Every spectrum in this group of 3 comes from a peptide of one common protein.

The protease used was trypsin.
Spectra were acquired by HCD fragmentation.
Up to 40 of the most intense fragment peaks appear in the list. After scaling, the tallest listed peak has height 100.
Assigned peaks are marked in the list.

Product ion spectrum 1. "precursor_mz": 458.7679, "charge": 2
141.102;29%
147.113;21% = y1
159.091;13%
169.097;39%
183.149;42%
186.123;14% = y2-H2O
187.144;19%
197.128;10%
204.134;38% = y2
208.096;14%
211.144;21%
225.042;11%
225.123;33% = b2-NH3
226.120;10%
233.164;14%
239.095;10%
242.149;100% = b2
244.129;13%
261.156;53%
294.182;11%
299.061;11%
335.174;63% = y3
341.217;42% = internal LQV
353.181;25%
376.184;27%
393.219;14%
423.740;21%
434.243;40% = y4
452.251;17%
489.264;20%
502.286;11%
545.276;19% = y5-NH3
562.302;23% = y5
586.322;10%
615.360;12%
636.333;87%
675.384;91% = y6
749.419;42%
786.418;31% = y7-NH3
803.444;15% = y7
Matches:
1) LQLQVMGK (99%)

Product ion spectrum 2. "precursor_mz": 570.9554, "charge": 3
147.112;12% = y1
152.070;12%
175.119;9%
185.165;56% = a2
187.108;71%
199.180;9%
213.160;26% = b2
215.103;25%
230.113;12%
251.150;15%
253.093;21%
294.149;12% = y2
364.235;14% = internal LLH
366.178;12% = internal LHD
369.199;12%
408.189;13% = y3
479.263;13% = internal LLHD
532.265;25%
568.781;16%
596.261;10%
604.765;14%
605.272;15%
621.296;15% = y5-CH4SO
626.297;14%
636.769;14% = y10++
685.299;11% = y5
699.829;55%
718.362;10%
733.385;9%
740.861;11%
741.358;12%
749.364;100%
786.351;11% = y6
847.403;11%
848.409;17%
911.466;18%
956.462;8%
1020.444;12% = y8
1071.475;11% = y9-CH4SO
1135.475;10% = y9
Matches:
1) VLLLHDYATNYNM(+15.99)K (99%)

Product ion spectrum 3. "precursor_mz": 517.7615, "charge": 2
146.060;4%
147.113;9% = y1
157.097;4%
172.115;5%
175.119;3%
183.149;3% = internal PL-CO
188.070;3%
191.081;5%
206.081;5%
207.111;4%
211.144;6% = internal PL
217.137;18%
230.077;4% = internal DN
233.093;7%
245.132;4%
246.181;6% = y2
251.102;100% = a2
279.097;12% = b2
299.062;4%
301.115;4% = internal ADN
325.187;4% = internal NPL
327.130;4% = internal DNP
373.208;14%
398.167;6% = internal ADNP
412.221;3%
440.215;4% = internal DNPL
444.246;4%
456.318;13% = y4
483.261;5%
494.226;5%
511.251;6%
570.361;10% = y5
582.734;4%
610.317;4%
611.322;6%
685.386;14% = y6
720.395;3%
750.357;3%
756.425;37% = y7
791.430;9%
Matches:
1) DYADNPLVK (99%)

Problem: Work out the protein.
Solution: PLD phosphodiesterase domain-containing protein (B9G79_01555, A0A1Z3N4E1, Bdellovibrio bacteriovorus).

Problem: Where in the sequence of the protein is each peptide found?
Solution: DYADNPLVK (119-127), VLLLHDYATNYNMK (284-297), LQLQVMGK (650-657).

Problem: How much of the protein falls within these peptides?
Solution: Out of 684 residues, 31; that is 5%.